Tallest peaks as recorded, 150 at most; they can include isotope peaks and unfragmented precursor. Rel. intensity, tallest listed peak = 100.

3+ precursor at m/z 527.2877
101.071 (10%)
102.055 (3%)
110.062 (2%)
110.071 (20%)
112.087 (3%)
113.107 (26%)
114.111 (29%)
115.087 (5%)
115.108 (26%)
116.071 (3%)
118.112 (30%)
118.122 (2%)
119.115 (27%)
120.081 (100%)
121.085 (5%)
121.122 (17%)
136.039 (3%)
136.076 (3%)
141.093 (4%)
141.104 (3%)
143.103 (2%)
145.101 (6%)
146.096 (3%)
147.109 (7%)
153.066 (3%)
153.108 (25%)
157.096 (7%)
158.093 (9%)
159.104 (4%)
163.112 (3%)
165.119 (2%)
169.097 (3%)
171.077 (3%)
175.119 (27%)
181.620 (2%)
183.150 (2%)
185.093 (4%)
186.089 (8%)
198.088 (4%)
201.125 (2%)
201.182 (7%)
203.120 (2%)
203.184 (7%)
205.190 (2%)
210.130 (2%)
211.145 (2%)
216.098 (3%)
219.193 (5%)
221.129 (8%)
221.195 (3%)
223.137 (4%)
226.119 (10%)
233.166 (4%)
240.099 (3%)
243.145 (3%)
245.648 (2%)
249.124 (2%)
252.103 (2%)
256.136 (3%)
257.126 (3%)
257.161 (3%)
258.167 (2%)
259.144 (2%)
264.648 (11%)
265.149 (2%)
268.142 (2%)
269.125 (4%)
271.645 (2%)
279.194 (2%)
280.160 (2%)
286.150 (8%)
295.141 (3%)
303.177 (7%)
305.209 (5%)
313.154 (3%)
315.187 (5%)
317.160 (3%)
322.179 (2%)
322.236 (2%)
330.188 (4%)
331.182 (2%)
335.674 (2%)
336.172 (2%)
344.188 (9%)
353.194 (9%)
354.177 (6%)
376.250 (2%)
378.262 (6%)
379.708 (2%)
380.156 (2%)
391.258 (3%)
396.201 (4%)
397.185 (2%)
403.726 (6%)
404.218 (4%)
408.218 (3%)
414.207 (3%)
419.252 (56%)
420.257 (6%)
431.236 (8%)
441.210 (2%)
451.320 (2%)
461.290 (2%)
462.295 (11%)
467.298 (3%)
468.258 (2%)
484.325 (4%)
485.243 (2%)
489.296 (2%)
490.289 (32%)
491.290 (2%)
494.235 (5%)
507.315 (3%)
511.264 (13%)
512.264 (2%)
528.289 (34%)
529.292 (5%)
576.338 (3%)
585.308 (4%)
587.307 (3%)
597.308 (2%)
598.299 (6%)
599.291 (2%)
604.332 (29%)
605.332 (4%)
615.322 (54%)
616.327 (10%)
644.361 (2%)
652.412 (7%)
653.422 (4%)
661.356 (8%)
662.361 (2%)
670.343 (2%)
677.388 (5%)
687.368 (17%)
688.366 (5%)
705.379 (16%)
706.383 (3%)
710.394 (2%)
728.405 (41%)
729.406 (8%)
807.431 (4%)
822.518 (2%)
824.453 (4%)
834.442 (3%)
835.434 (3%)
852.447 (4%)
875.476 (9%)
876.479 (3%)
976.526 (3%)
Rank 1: [+304.2054]-NANTFISPQQR (very high)
Modified residues: an iTRAQ 8-plex tag on the N-terminus
Formula: C61[13C]7H110N21[15N]O21
Backbone bonds with an ion: 10 of 10
Protein: Matrix Gla protein (MGP, A0A8C2NBA2)
Position in protein: 39-49
Protein's organism: Capra hircus
Order not shown by the fragments: none
Marked peaks:
b1: 419.252
y5: 615.322
y6: 728.405
b2: 490.289
reporter ion: 118.112
b3: 604.332
reporter ion: 114.111
reporter ion: 119.115
y1: 175.119
reporter ion: 115.108
reporter ion: 113.107
b4-H2O: 687.368
reporter ion: 121.122
b4: 705.379
y4-NH3: 511.264
a2: 462.295
y4 2+: 264.648
immonium Q: 101.071
int PQ: 226.119
y5 isotope: 616.327
y1-NH3: 158.093
y7: 875.476
y2-NH3: 286.150
y3: 431.236
int AN: 186.089
y6 isotope: 729.406
int TF-CO: 221.129
y2: 303.177
int SP-CO: 157.096
int PQQ: 354.177
y5-NH3: 598.299
b1 isotope: 420.257
b4-H2O isotope: 688.366
a4: 677.388
b5: 852.447
a5: 824.453
int SP: 185.093
b3 isotope: 605.332
int NT-H2O: 198.088
immonium R-NH3: 112.087
y7 isotope: 876.479
b4 isotope: 706.383
y3-NH3: 414.207
y8: 976.526
b5-H2O: 834.442
a1: 391.258
y4-NH3 2+: 256.136
int NT: 216.098
b3-NH3: 587.307
a3: 576.338
b5-NH3: 835.434
int QQ: 257.126
int IS: 201.125
b2 isotope: 491.290
int TF: 249.124
y4 2+ isotope: 265.149
reporter ion: 118.122
y5-H2O: 597.308
int SPQQ: 441.210
y6-H2O: 710.394
y4-NH3 isotope: 512.264

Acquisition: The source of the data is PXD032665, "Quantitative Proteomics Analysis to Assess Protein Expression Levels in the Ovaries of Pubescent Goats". Organism of origin: Capra hircus. Recorded for this sample: strain: Anhui white goat; material: ovary; itraq mix: prepubertal and pubertal ovaries. Digestion of the proteins employed trypsin. The mass spectrometer was Q Exactive HF.